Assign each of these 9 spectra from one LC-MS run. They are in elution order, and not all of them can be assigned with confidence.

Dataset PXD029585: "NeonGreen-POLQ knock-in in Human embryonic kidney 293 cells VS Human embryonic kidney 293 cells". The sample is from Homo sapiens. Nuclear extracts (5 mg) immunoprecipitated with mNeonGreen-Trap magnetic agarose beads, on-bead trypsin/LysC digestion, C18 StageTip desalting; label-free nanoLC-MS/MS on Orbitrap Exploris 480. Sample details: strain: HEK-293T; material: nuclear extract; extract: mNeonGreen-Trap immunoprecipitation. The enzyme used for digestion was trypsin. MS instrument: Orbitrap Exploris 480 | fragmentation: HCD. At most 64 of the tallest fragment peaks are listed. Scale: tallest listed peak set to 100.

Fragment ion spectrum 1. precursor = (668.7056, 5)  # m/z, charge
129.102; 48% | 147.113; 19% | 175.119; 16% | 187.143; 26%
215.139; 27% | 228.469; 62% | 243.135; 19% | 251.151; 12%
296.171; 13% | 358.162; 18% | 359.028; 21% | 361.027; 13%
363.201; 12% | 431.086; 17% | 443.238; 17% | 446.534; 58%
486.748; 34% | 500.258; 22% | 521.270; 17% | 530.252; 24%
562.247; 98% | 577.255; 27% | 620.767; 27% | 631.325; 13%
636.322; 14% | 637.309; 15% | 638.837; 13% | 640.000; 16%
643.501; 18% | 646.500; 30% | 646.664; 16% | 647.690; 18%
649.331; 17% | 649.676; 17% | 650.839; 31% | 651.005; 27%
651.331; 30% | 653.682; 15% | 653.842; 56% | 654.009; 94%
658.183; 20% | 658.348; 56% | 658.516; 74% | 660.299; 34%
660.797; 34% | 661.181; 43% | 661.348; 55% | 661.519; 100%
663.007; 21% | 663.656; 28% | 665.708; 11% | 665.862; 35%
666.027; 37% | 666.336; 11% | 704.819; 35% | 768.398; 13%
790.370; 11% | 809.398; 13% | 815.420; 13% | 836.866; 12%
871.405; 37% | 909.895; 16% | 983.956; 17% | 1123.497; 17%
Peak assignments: y1 at 175.119 | y3 at 363.201 | y4 at 500.258 | y5 at 637.309 | y11++ at 577.255 | y12++ at 620.767 | y13+++ at 446.534 | y14++ at 704.819 | b2 at 243.135 | b3 at 358.162 | b7 at 815.420 | b18++ at 909.895 | y13-H2O++ at 660.299 | y13-NH3++ at 660.797 | b16-H2O++ at 836.866 | a2 at 215.139
Sequences that fit:
  LEDISKEPSDETDGSSAGLAPSNSGNSGHHSTR (90%)

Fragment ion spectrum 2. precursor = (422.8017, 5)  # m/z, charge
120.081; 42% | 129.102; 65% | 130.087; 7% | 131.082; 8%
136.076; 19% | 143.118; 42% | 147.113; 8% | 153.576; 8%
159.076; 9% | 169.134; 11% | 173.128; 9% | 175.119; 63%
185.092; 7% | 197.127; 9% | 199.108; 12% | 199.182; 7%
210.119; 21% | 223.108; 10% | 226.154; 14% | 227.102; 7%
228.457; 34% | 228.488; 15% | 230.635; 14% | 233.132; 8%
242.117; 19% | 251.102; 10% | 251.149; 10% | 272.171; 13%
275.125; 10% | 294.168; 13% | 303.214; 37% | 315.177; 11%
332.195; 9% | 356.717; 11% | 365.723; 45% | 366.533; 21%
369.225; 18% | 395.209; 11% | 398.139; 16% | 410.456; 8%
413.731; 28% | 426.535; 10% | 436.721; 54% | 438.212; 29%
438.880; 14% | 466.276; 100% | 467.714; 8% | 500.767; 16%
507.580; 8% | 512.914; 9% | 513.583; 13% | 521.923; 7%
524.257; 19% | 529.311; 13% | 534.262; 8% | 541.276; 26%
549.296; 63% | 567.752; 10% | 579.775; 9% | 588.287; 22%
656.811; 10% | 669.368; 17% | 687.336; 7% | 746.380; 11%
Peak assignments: y1 at 175.119 | y2 at 272.171 | y3 at 369.225 | y4 at 466.276 | y11++ at 687.336 | b2 at 251.102 | b3 at 398.139 | a2 at 223.108 | F immonium at 120.081 | Y immonium at 136.076
Sequences that fit:
  SYM[Oxidation]IPENEFHHKDPPPR (90%)

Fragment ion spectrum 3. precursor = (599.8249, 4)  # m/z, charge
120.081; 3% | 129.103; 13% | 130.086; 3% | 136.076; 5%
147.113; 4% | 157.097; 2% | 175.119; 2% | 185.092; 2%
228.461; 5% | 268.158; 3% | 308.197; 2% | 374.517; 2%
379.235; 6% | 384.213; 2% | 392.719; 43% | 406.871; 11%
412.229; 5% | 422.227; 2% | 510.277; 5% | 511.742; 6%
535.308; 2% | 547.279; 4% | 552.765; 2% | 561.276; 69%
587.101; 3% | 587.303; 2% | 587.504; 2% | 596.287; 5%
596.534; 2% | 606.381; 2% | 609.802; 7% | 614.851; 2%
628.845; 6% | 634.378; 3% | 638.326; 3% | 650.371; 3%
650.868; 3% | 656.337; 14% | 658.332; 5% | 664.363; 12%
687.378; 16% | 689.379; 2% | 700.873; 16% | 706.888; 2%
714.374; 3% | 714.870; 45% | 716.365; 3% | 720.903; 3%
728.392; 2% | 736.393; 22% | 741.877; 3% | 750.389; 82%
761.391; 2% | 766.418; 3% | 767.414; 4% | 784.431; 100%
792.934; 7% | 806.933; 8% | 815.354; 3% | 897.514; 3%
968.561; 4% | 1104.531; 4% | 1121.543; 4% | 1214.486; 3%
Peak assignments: y1 at 147.113 | y6 at 687.378 | y7 at 784.431 | y7++ at 392.719 | y8 at 897.514 | y9 at 968.561 | b9++ at 511.742 | b10 at 1121.543 | b10++ at 561.276 | b10+++ at 374.517 | b11++ at 609.802 | b11+++ at 406.871 | b12++ at 658.332 | b13++ at 714.870 | b14++ at 750.389 | b15++ at 806.933 | y1-H2O at 129.103 | y1-NH3 at 130.086 | y7-H2O at 766.418 | b5-H2O at 596.287 | b10-NH3++ at 552.765 | b14-NH3++ at 741.877 | internal-PS-CO at 157.097 | internal-PS at 185.092 | internal-PPL at 308.197 | internal-PPLA at 379.235 | internal-PSAR at 412.229 | internal-PSARPE at 638.326
Sequences that fit:
  GDERRHEAAVPPLAIPSARPEK (90%)

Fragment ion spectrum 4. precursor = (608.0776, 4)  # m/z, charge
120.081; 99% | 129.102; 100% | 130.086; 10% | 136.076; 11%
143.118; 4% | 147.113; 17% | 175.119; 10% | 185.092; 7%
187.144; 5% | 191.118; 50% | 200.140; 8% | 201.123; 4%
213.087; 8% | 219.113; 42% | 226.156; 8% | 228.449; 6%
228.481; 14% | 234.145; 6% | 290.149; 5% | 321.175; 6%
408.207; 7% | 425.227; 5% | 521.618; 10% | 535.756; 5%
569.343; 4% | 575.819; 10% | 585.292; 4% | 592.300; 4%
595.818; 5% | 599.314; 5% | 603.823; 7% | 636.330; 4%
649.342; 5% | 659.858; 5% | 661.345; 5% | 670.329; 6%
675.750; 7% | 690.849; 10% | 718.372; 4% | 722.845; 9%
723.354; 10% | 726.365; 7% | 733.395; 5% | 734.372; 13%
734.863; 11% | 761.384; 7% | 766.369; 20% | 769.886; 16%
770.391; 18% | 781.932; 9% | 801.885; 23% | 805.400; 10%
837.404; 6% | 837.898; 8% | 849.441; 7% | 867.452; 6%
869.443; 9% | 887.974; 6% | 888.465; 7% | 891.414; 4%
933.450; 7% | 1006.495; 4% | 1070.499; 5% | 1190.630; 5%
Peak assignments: y1 at 147.113 | y4 at 569.343 | y10 at 1190.630 | y10++ at 595.818 | y11++ at 659.858 | y12++ at 733.395 | y13++ at 781.932 | y13+++ at 521.618 | y15++ at 887.974 | y20++++ at 575.819 | b8 at 867.452 | y1-H2O at 129.102 | y1-NH3 at 130.086 | b2-H2O at 213.087 | b8-H2O at 849.441 | b8-H2O++ at 425.227 | parent-NH3++++ at 603.823 | F immonium at 120.081
Sequences that fit:
  ETAKPKPDPFKGIGQEHFFKK (90%)
Likely also present: FAASGGFLHHM[Oxidation]AGLSSSK, 3+, precursor 607.63. Ions: b2 at 219.113 | y2 at 234.145 | b3 at 290.149 | y3 at 321.175 | y4 at 408.207 | y10 at 1070.499

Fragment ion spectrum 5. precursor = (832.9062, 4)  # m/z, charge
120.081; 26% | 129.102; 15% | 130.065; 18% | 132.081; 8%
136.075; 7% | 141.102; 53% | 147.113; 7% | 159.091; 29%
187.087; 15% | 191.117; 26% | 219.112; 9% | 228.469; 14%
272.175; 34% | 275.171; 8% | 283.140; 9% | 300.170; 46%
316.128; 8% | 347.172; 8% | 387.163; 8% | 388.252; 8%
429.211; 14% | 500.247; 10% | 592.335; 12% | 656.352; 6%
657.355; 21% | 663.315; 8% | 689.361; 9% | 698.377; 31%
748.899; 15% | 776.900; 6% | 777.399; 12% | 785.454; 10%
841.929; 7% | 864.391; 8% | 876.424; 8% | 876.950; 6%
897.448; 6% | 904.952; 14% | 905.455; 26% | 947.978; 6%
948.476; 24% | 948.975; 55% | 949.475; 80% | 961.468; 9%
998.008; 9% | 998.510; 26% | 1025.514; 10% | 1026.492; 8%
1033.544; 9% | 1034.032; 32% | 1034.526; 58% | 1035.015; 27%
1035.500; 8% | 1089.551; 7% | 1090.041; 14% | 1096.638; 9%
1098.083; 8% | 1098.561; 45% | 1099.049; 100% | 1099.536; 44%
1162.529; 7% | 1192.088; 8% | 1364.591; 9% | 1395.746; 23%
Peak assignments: y1 at 147.113 | y7 at 657.355 | y8 at 785.454 | y11 at 1096.638 | y12++ at 592.335 | y14 at 1395.746 | y14++ at 698.377 | y15++ at 748.899 | y16++ at 841.929 | y20++ at 1034.526 | b2 at 219.112 | b3 at 347.172 | b10 at 1162.529 | b12 at 1364.591 | y1-H2O at 129.102 | y14-H2O++ at 689.361 | y20-H2O++ at 1025.514 | a2 at 191.117 | internal-PAN at 283.140 | F immonium at 120.081 | Y immonium at 136.075 | W immonium at 159.091
Sequences that fit:
  AFQYVETHGEVCPANWTPDSPTIKPSPAASK (90%)
Likely also present: LWEAVSGAQPVGREEVEHMIQK, 3+, precursor 831.76. Ions: y2 at 275.171 | b2 at 300.170 | y3 at 388.252 | b3 at 429.211 | b4 at 500.247 | y5 at 656.352

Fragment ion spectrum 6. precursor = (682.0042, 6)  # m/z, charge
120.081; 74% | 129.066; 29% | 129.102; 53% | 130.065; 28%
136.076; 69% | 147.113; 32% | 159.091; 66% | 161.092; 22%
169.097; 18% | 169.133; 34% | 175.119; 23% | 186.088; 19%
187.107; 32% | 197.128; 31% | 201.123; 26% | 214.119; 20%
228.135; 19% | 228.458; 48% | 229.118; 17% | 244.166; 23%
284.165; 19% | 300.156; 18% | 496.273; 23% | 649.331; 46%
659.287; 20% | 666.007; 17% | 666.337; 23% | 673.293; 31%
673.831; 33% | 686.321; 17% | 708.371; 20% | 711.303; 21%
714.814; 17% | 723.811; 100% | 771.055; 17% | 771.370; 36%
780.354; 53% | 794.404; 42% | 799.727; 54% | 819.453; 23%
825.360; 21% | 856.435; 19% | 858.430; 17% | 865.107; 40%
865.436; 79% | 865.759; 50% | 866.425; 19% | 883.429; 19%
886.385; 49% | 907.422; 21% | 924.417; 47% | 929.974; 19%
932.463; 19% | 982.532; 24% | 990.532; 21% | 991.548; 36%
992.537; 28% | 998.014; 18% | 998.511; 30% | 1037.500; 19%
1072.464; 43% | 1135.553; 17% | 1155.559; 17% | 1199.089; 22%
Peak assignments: y1 at 147.113 | y5+++ at 228.135 | y6 at 819.453 | y7 at 982.532 | y15++ at 998.014 | y17++ at 1155.559 | y18++ at 1199.089 | y18+++ at 799.727 | y20+++ at 865.107 | b2 at 214.119 | b9 at 924.417 | b10 at 1037.500 | y1-H2O at 129.102 | internal-GAG at 186.088 | F immonium at 120.081 | Y immonium at 136.076 | W immonium at 159.091 | y20+++ isotope at 865.436 | y15++ isotope at 998.511
Sequences that fit:
  VNGSSHVENIQGAGGSPVSWEHFFHSLMLYHEHLRK (90%)

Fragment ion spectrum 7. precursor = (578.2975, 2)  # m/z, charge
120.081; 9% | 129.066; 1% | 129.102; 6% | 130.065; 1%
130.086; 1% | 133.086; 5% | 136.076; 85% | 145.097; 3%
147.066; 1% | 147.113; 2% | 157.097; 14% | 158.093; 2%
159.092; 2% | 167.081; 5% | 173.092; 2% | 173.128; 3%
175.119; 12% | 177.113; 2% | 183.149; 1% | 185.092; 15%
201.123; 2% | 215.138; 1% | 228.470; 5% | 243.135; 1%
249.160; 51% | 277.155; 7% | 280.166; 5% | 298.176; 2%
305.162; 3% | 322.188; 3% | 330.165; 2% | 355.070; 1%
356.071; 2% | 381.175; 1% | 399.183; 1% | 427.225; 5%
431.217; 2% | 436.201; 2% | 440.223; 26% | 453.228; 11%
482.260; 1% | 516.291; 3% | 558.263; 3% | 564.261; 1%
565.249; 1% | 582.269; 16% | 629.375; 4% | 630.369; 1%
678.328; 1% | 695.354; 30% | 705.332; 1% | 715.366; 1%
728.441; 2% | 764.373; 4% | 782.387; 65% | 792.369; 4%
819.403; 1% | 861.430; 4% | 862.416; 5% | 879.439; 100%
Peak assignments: y1 at 175.119 | y2 at 322.188 | y3 at 453.228 | y4 at 582.269 | y5 at 695.354 | y6 at 782.387 | y7 at 879.439 | y7++ at 440.223 | b2 at 277.155 | y1-NH3 at 158.093 | y2-NH3 at 305.162 | y3-NH3 at 436.201 | y4-H2O at 564.261 | y4-NH3 at 565.249 | y5-NH3 at 678.328 | y6-H2O at 764.373 | y7-H2O at 861.430 | y7-NH3 at 862.416 | y7-H2O++ at 431.217 | a2 at 249.160 | internal-PS-CO at 157.097 | internal-PS-H2O at 167.081 | internal-SL-CO at 173.128 | internal-PS at 185.092 | internal-SL at 201.123 | internal-LE-CO at 215.138 | internal-LE at 243.135 | internal-LPS-H2O at 280.166 | internal-LPS at 298.176 | internal-SLE at 330.165 | internal-PSLEM at 558.263 | internal-PSLEMF at 705.332 | F immonium at 120.081 | Y immonium at 136.076
Sequences that fit:
  YLPSLEMFR (99%)

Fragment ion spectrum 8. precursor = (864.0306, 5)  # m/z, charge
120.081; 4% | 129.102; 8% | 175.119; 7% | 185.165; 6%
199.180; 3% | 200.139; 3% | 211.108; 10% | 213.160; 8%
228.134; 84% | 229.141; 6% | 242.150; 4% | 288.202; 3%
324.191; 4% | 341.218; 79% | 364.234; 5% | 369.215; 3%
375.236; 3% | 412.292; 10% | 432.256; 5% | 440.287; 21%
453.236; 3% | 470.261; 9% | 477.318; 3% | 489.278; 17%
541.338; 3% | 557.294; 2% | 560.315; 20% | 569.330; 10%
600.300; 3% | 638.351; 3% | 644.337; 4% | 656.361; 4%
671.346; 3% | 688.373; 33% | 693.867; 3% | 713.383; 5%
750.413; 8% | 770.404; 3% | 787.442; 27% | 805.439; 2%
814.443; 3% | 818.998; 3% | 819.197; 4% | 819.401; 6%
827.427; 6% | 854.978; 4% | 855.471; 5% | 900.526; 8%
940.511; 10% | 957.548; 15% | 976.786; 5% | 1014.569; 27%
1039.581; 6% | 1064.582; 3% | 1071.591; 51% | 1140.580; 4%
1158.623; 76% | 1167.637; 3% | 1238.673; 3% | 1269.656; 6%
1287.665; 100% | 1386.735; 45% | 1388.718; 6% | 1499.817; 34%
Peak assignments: y7 at 819.401 | y27+++ at 976.786 | b3 at 364.234 | b4 at 477.318 | b9 at 1064.582 | y1-H2O at 129.102 | a2 at 199.180 | F immonium at 120.081
Sequences that fit:
  LLHLLLDDMPVKPYSDGEGGIEDENRSVSGFLHFDTATK (60%)

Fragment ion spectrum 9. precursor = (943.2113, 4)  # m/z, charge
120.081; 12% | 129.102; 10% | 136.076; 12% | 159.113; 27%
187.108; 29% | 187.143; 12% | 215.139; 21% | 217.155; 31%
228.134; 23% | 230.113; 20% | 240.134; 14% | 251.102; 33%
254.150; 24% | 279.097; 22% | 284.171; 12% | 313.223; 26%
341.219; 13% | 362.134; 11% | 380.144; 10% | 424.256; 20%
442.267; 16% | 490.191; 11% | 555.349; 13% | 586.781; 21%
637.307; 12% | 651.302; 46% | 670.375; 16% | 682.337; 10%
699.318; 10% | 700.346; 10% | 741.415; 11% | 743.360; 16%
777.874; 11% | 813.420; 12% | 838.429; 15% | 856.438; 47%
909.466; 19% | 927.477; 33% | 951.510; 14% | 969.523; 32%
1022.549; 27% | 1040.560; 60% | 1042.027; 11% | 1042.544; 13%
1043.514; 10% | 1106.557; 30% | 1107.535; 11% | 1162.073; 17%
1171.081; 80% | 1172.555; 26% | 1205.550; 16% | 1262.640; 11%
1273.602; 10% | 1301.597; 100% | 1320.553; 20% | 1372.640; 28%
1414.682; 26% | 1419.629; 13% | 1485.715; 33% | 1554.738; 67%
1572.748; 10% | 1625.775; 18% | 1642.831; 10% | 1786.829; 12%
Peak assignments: y2 at 284.171 | y6 at 743.360 | y10 at 1205.550 | y11 at 1320.553 | y12 at 1419.629 | y20++ at 1162.073 | b2 at 279.097 | b3 at 380.144 | y1-H2O at 129.102 | b3-H2O at 362.134 | b4-H2O at 490.191 | a2 at 251.102 | Y immonium at 136.076
Sequences that fit:
  DYTQINVGNLELSANHNILQIVDVCMESEKDHK (90%)